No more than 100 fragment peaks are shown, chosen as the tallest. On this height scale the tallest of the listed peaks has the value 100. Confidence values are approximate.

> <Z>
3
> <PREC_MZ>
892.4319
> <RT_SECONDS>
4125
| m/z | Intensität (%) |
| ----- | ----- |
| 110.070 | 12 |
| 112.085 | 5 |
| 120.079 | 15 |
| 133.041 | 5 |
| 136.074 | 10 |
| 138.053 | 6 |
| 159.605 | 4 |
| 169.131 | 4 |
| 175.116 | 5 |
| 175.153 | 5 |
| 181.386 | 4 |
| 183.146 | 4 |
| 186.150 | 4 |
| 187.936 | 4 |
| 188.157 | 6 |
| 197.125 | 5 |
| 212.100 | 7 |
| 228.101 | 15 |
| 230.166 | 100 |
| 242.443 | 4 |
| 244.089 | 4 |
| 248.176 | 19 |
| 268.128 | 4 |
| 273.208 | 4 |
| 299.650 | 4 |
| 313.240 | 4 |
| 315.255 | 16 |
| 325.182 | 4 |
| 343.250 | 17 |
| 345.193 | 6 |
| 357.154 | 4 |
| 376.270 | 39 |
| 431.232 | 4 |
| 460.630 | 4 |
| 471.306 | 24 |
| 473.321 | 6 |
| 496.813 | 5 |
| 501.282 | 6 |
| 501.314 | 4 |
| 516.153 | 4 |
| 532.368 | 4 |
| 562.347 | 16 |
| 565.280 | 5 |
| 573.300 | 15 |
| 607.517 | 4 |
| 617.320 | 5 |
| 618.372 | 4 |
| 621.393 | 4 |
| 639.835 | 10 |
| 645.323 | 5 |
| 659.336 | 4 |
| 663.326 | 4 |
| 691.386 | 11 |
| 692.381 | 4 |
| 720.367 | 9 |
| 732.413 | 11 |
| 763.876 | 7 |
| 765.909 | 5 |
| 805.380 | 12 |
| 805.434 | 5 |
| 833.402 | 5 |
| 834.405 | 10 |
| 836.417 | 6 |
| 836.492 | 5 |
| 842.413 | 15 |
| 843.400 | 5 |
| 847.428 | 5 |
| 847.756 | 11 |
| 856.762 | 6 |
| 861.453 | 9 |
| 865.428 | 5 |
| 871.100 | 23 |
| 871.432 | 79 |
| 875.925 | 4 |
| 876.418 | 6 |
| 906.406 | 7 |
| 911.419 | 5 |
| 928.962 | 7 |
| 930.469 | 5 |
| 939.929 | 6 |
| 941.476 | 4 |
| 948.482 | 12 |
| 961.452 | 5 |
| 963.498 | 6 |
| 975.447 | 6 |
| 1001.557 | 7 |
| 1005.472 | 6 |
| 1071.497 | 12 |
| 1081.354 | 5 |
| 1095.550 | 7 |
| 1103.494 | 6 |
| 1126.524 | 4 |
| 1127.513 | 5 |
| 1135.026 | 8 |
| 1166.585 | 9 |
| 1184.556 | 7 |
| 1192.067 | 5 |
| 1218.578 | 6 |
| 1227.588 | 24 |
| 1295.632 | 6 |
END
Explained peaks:
y1 +K(+229.16): 376.270
y2 +W: 562.347
y3 +E: 691.386
y4 +N: 805.434
y6 +GT: 963.498
y8²⁺ +NR: 617.320
b1 +(+229.16)-I: 343.250
b2 +Q: 471.306
b3 +F: 618.372
b4 +N: 732.413
b5 +E: 861.453
b6 +S: 948.482
b7 +F: 1095.550
b8 +A: 1166.585
b9 +E: 1295.632
b6-H2O: 930.469
a1: 315.255
precursor-CH4SO³⁺: 871.100
imm. R-NH3: 112.085
imm. F: 120.079
cleaved tag: 230.166
Proposed peptide: (+229.16)-IQFNESFAEM(+15.99)NRGTNEWK(+229.16) (confidence 99%)
Formula: C112[13C]8H181N29[15N]2O36S; Calculated monoisotopic mass: 2674.3215 Da; Share of listed intensity explained: 38%; Bond coverage: 15 of 17; Taxon: Mus musculus

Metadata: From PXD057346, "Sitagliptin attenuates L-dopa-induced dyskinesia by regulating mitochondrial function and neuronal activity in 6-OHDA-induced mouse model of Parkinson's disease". Organism: Mus musculus. Sample details: run type: fraction series; material: striatum; mixed conditions: vehicle + L-dopa and sitagliptin + L-dopa; fraction: fraction 07. enzyme=trypsin. Setup: Orbitrap Exploris 240, HCD.